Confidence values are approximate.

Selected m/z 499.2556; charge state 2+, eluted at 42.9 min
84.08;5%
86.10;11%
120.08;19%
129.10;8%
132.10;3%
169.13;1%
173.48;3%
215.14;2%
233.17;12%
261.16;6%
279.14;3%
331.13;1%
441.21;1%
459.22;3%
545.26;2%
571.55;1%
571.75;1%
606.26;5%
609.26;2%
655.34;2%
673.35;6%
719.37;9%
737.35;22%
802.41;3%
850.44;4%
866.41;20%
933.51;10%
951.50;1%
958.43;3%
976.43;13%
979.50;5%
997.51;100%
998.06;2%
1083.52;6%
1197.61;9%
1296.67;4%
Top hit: FLKSGGEM[Oxidation]L
Match probability: 99%
Modified residues: oxidation on M8; Formula: C44H72N10O14S; Theoretical neutral mass: 996.4950 Da; Matched intensity: 74%; Measured neutral mass: 996.497 Da; Order not shown by the fragments: S4-E7
Assignments:
84.08;5% <imm. K-NH3>
86.10;11% <imm. L/I>
120.08;19% <imm. F>
129.10;8% <?>
132.10;3% <y1>
169.13;1% <?>
173.48;3% <?>
215.14;2% <y2-CH4SO>
233.17;12% <a2>
261.16;6% <b2>
279.14;3% <y2>
331.13;1% <SGGE internal>
441.21;1% <?>
459.22;3% <?>
545.26;2% <y6-CH4SO>
571.55;1% <?>
571.75;1% <?>
606.26;5% <?>
609.26;2% <y6>
655.34;2% <?>
673.35;6% <y7-CH4SO>
719.37;9% <b7>
737.35;22% <y7>
802.41;3% <b8-CH4SO>
850.44;4% <y8>
866.41;20% <b8>
933.51;10% <?>
951.50;1% <?>
958.43;3% <?>
976.43;13% <?>
979.50;5% <?>
997.51;100% <precursor>
998.06;2% <?>
1083.52;6% <?>
1197.61;9% <?>
1296.67;4% <?>

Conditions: Sample: Homo sapiens. The sample: run type: fraction series; strain: SK-N-MC expressing HLA-A*02:01; material: cells; health: Ewing sarcoma; treatment: untreated; extract: HLA class I peptides (bb7.2 immunoprecipitation); fraction: 10. A protease was not used on the sample before the peptides were measured. The instrument used was Orbitrap Fusion.